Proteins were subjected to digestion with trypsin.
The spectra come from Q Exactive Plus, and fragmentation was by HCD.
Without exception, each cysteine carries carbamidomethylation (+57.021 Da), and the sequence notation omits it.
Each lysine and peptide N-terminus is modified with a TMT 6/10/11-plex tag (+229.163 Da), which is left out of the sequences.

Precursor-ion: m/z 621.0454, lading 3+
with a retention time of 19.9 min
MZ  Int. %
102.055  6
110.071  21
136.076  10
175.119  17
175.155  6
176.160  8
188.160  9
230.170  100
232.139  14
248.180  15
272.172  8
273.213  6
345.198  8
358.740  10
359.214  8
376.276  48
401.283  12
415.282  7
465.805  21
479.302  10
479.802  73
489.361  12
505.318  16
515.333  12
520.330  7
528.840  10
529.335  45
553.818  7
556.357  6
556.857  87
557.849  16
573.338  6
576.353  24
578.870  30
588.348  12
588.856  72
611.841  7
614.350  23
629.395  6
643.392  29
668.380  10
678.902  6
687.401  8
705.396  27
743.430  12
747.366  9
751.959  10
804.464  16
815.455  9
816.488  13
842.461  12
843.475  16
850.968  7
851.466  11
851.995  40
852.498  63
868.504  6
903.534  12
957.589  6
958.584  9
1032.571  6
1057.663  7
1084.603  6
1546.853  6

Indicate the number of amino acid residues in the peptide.
Length: 10 residues.

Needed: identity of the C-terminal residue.
Lysine, written K.

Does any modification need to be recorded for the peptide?
The answer is no.

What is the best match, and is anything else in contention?
EKLEVVEAEK
Match probability: 99%

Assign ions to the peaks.
- 102.055: imm E
- 230.170: cleaved tag
- 358.740: b2++
- 359.214: b1
- 376.276: y1
- 415.282: b3++
- 479.802: b4++
- 505.318: y2
- 520.330: b5-H2O++
- 529.335: b5++
- 573.338: y8++
- 576.353: y3
- 578.870: b6++
- 643.392: b7++
- 678.902: b8++
- 705.396: y4
- 743.430: b9++
- 751.959: y9++
- 804.464: y5
- 903.534: y6
- 958.584: b4
- 1032.571: y7
- 1057.663: b5